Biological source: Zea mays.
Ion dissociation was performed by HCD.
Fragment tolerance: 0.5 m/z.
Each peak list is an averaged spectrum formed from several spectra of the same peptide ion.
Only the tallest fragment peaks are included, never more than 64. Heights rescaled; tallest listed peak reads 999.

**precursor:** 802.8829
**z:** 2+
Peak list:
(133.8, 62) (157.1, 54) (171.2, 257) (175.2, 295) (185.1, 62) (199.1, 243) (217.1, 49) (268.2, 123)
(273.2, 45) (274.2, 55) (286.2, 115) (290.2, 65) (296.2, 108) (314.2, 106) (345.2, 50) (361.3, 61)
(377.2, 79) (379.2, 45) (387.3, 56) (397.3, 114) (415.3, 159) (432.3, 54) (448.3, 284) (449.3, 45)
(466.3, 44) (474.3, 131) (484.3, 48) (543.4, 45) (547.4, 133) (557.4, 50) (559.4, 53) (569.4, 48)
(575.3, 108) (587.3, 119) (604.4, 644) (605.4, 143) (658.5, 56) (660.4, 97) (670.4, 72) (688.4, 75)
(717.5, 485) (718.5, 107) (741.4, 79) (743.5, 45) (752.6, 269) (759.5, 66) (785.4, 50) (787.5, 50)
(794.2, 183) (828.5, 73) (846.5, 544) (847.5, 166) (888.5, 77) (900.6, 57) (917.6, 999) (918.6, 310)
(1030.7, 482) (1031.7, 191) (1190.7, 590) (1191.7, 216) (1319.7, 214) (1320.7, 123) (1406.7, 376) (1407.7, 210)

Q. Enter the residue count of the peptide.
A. Residues: 15.

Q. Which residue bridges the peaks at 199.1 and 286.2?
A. Between the peaks lies a gap of 87.1, matching serine (S), for which the residue mass is 87.0.

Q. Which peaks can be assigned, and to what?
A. 175.2 -> y(1) +R, 290.2 -> y(2) +D, 361.3 -> y(3) +A, 448.3 -> y(4) +S, 547.4 -> y(5) +V, 604.4 -> y(6) +G, 717.5 -> y(7) +L, 846.5 -> y(8) +E, 917.6 -> y(9) +A, 1030.7 -> y(10) +L, 1190.7 -> y(11) +C[Carbamidomethyl], 1319.7 -> y(12) +E, 1406.7 -> y(13) +S, 752.6 -> y(14)++ +P, 199.1 -> b(2) +TP, 286.2 -> b(3) +S, 415.3 -> b(4) +E, 575.3 -> b(5) +C[Carbamidomethyl], 688.4 -> b(6) +L, 759.5 -> b(7) +A, 888.5 -> b(8) +E, 157.1 -> y(1)-H2O, 273.2 -> y(2)-NH3, 587.3 -> y(6)-NH3, 828.5 -> y(8)-H2O, 900.6 -> y(9)-NH3, 743.5 -> y(14)-H2O++, 268.2 -> b(3)-H2O, 397.3 -> b(4)-H2O, 557.4 -> b(5)-H2O, 670.4 -> b(6)-H2O, 741.4 -> b(7)-H2O, 171.2 -> a(2), 387.3 -> a(4), 660.4 -> a(6) or y(12)++, 794.2 -> precursor-H2O++, 449.3 -> y(4) iso1, 605.4 -> y(6) iso1, 718.5 -> y(7) iso1, 847.5 -> y(8) iso1, 918.6 -> y(9) iso1, 1031.7 -> y(10) iso1, 1191.7 -> y(11) iso1, 1320.7 -> y(12) iso1, 1407.7 -> y(13) iso1

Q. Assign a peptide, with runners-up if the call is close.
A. TPSEC[Carbamidomethyl]LAELGVSADR
Assignment confidence: secure
Competing matches: none

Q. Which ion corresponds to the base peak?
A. The peak at m/z 917.6 is y(9): the last 9 residues (AELGVSADR), charge 1+.

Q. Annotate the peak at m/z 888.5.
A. Identity of m/z 888.5: b(8) - the first 8 residues (TPSECLAE), charge 1+.

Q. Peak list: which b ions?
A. b2, b3, b4, b5, b6, b7 and b8.

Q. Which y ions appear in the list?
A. y1, y2, y3, y4, y5, y6, y7, y8, y9, y10, y11, y12, y13 and y14.